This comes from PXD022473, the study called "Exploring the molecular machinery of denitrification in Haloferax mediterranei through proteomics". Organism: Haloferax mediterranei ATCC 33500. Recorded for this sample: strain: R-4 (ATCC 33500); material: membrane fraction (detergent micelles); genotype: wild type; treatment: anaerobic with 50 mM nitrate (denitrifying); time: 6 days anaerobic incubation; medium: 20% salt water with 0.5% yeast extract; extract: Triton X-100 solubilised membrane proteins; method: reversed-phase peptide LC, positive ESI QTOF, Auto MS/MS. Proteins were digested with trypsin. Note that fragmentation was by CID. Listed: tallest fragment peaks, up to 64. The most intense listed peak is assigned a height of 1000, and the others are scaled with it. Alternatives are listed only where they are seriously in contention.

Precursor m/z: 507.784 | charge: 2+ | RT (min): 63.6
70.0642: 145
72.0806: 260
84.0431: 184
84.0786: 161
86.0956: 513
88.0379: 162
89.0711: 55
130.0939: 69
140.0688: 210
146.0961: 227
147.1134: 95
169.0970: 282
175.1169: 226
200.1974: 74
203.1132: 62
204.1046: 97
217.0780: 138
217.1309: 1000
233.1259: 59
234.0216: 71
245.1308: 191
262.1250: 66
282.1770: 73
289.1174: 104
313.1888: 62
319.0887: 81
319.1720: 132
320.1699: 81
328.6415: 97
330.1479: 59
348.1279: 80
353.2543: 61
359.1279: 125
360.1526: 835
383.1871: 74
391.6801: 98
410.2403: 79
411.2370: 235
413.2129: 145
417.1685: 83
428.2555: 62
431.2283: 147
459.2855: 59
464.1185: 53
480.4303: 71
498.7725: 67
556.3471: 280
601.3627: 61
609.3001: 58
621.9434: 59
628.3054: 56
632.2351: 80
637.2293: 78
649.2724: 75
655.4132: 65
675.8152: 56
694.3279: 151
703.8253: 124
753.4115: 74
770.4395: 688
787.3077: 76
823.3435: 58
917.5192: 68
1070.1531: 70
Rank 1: (+26)-AFDVPAIQK
Certainty: 75%
Interpreted peaks: 147.1134 [y1] | 459.2855 [y4] | 556.3471 [y5] | 655.4132 [y6] | 770.4395 [y7] | 917.5192 [y8] | 245.1308 [b2] | 360.1526 [b3] | 753.4115 [y7-NH3] | 609.3001 [b6-H2O] | 217.1309 [a2] | 498.7725 [p-H2O^2] | 169.0970 [PA internal] | 313.1888 [AIQ internal] | 410.2403 [PAIQ internal] | 70.0642 [P immonium] | 72.0806 [V immonium] | 84.0431 [Q-NH3 immonium] | 86.0956 [L/I immonium] | 88.0379 [D immonium]